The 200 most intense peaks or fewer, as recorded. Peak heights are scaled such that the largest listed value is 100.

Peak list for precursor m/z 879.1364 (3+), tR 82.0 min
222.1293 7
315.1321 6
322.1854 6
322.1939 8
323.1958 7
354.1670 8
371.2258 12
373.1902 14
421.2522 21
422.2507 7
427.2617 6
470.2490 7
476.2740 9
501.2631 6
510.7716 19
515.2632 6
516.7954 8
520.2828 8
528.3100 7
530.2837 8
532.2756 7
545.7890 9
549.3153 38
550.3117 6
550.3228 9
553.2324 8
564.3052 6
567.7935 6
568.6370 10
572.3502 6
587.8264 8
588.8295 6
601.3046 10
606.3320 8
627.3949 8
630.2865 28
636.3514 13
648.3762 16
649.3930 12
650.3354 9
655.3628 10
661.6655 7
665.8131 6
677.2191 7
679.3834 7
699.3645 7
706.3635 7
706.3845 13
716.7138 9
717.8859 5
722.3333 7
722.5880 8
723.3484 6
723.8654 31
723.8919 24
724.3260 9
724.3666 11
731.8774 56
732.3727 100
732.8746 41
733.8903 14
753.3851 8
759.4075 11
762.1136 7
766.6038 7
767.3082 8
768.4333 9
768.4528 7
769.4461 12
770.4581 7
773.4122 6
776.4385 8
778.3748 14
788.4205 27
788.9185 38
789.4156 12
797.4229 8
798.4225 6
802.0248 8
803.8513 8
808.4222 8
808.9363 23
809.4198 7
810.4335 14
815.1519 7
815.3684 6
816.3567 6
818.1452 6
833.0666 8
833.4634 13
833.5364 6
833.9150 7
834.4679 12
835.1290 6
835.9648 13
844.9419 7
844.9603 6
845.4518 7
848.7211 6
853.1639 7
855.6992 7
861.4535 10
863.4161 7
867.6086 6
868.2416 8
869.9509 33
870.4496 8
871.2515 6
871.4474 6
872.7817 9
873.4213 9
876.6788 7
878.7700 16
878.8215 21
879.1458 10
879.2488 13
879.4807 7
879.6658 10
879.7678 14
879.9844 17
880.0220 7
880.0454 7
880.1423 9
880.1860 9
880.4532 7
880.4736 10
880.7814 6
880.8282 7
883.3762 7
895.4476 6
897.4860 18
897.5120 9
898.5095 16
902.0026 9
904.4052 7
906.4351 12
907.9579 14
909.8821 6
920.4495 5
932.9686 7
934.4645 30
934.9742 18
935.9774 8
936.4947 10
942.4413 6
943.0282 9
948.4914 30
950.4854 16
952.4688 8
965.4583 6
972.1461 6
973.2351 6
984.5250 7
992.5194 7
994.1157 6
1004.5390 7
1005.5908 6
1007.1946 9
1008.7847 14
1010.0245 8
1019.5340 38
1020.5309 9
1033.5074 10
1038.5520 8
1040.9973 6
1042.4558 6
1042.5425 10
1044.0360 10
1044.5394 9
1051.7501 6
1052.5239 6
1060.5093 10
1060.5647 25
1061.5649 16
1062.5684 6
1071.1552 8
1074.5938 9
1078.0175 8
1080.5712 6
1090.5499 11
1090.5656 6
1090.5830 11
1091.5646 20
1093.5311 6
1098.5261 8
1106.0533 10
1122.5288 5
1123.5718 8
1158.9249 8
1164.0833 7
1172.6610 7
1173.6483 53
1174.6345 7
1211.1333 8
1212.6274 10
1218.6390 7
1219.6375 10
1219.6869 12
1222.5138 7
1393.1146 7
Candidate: VLVDDILQ[+0.9840]YLPFQAADGQVQVFR, 0.80 or VLVDDILQYLPFQAADGQVQVFR picked at isotope +1, 0.05
The 1 Da shift has two readings: isotope or deamidation.
Measured neutral mass: 2634.387 Da
Assigned peaks (best match): 322.1854 [y2 +FR], 421.2522 [y3 +V], 549.3153 [y4 +Q], 648.3762 [y5 +V], 776.4385 [y6 +Q], 833.4634 [y7 +G], 948.4914 [y8 +D], 1019.5340 [y9 +A], 1090.5499 [y10 +A], 545.7890 [y10(2+)], 1218.6390 [y11 +Q], 731.8774 [y13(2+) +PF], 788.4205 [y14(2+) +L], 869.9509 [y15(2+) +Y], 934.4645 [y16(2+) +Q[+0.9840]], 427.2617 [b4], 655.3628 [b6 +DI], 768.4528 [b7 +L], 897.4860 [b8 +Q[+0.9840]], 1060.5647 [b9 +Y], 1173.6483 [b10 +L], 759.4075 [y6-NH3], 501.2631 [y9-H2O(2+)], 601.3046 [y11-NH3(2+)], 861.4535 [y15-NH3(2+)], 1038.5520 [y18-H2O(2+)], 1042.5425 [b9-H2O], 315.1321 [internal AADG], 373.1902 [internal PFQ], 515.2632 [internal PFQAA], 630.2865 [internal PFQAAD], 550.3228 [y4+i], 788.9185 [y14(2+)+i], 789.4156 [y14(2+)+2i], 834.4679 [y7+i], 870.4496 [y15(2+)+i], 934.9742 [y16(2+)+i], 1020.5309 [y9+i], 1061.5649 [b9+i], 1062.5684 [b9+2i], 1219.6375 [y11+i]

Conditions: The sample derives from Bos taurus. The digesting enzyme was trypsin. Source instrument: timsTOF Pro.